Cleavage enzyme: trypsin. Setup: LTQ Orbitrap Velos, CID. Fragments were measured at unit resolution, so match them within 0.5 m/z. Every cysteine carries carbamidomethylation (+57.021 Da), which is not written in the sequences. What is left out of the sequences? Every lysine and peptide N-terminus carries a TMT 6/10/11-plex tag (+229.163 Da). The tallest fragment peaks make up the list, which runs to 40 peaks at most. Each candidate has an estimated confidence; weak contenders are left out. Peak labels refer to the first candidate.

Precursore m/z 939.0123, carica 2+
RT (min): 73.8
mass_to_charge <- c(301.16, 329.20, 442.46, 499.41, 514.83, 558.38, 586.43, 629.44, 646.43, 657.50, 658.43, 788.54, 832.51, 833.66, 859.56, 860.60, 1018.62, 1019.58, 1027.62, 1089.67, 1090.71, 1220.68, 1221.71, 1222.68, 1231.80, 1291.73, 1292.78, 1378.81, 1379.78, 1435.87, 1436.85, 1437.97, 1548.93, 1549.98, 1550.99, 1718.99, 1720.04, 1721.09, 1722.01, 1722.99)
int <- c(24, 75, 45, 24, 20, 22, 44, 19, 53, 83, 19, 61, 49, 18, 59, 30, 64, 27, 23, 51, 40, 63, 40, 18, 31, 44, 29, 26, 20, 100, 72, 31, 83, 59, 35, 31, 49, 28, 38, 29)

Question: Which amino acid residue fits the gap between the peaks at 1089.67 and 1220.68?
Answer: The step is 131.01; methionine (M) has residue mass 131.04 and matches it.

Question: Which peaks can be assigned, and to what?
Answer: y(6) at 646.43 | y(8) at 832.51 | y(10) at 1018.62 | y(11) at 1089.67 | y(12) at 1220.68 | y(13) at 1291.73 | y(14) at 1378.81 | y(15) at 1435.87 | y(16) at 1548.93 | b(1) at 329.20 | b(2) at 442.46 | b(3) at 499.41 | b(4) at 586.43 | b(5) at 657.50 | b(6) at 788.54 | b(7) at 859.56 | b(11) at 1231.80 | b(9)-H2O at 1027.62 | a(4) at 558.38 | y(6)-NH3 or a(5) at 629.44 | b(5) 13C at 658.43 | y(8) 13C at 833.66 | b(7) 13C at 860.60 | y(10) 13C at 1019.58 | y(11) 13C at 1090.71 | y(12) 13C at 1221.71 | y(13) 13C at 1292.78 | y(14) 13C at 1379.78 | y(15) 13C at 1436.85 | y(16) 13C at 1549.98

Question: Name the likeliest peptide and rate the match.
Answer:
* VLGSAMASVGEVMAIGR (99%)

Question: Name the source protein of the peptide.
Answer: Carbamoyl phosphate synthase arginine-specific large chain (PECAL_2P09950, A0A8J2SHG6), residues 840 to 856.

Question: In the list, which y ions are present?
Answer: y6, y8, y10, y11, y12, y13, y14, y15 and y16.